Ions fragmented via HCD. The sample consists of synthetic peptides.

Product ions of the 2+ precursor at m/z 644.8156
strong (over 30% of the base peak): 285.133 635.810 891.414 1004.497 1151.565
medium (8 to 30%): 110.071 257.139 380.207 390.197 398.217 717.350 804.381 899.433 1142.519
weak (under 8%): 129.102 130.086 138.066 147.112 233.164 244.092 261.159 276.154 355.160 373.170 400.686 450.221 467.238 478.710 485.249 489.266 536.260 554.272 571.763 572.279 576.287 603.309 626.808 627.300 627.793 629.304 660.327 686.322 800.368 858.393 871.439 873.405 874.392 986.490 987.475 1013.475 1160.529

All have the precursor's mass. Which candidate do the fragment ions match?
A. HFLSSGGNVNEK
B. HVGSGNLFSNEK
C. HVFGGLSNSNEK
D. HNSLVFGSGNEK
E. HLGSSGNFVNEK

Answer A: HFLSSGGNVNEK. Count the b and y ions that match: 25 for A, 10 for B, 10 for C, 10 for D and 13 for E.

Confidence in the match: 99%
Peak assignments:
1004.497	y10
285.133	b2
891.414	y9
635.810	precursor-H2O^2
1151.565	y11
257.139	a2
110.071	imm(H)
398.217	b3
380.207	b3-H2O
804.381	y8
899.433	b9
390.197	y3
717.350	y7
1142.519	b11
800.368	b8
485.249	b4
1013.475	b10
147.112	y1
276.154	y2
576.287	y11^2
572.279	b5
571.763	b11^2
129.102	y1-H2O
373.170	y3-NH3
660.327	y6
467.238	b4-H2O
450.221	b9^2
554.272	b5-H2O
986.490	y10-H2O
233.164	internal FL-CO
244.092	internal NE
987.475	y10-NH3
130.086	y1-NH3
629.304	b6
261.159	internal FL
686.322	b7
603.309	y5
871.439	a9
400.686	b8^2
874.392	y9-NH3
873.405	y9-H2O
489.266	y4